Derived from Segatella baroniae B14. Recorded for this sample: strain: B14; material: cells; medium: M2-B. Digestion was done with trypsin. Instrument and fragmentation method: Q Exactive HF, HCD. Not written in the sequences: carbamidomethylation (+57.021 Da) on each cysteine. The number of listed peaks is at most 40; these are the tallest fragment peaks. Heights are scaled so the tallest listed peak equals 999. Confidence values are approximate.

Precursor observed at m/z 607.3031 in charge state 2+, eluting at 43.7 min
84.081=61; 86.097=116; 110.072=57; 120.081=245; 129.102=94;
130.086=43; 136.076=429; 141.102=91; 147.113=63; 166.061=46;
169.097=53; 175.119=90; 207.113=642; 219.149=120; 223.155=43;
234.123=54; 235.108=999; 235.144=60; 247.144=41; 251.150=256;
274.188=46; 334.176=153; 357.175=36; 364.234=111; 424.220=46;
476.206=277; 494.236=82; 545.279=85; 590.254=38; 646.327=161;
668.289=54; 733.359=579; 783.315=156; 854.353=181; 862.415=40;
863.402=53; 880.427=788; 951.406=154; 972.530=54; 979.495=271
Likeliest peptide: AYVFSTNQQR [0.99]
Calculated monoisotopic mass: 1212.5887 Da
Precursor mass error: +2.4 ppm
Explained intensity: 67%
Bonds covered: 6 of 9
Protein match: Beta-hexosaminidase bacterial type N-terminal domain-containing protein (PBR_1224, D8DV24)
Precursor neutral mass: 1212.592 Da
Order not shown by the fragments: A1-Y2, N7-Q9
Peak assignments: Imm-F (120.081), Imm-Y (136.076), y1 (175.119), a2 (207.113), internal VF-CO (219.149), b2 (235.108), internal VF (247.144), b3 (334.176), y4 (545.279), y5 (646.327), y6 (733.359), y7-H2O (862.415), y7-NH3 (863.402), y7 (880.427), y8 (979.495)
Likely also present: DFPADEDNYK [z=2] - y1 (147.113), y3 (424.220), y5 (668.289), y6 (783.315), y7 (854.353), y8 (951.406)